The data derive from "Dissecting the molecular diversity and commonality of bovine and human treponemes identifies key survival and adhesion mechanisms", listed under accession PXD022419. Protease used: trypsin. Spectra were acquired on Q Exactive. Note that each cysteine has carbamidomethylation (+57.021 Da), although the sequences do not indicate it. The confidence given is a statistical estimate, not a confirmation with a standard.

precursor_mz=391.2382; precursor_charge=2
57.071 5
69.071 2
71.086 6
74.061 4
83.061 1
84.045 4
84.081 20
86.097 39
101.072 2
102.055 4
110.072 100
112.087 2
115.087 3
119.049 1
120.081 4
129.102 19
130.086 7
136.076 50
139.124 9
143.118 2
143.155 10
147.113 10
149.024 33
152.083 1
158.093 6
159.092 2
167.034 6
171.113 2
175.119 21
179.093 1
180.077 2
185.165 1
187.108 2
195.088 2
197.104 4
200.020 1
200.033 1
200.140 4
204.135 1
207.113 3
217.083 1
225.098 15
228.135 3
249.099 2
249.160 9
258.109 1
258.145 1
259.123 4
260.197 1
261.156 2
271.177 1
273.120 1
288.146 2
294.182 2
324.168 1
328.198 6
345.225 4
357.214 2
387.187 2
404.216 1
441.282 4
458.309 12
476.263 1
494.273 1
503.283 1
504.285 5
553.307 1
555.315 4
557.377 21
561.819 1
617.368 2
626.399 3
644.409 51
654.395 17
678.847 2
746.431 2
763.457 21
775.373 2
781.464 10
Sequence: HSVIGIR 99%
PTMs: none | Molecular formula: C34H60N12O9 | Theoretical neutral mass: 780.4606 Da | Share of listed intensity explained: 50% | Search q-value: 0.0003 | Measured neutral mass: 780.462 Da | Order taken from the database: none
Peak identities:
175.119 y1
345.225 y3
458.309 y4
557.377 y5
644.409 y6
225.098 b2
324.168 b3
494.273 b5
158.093 y1-NH3
271.177 y2-NH3
328.198 y3-NH3
441.282 y4-NH3
626.399 y6-H2O
476.263 b5-H2O
197.104 a2
781.464 parent
143.118 internal IG-CO
171.113 internal IG
187.108 internal SV
357.214 internal SVIG
86.097 imm(L/I)
110.072 imm(H)
112.087 imm(R-NH3)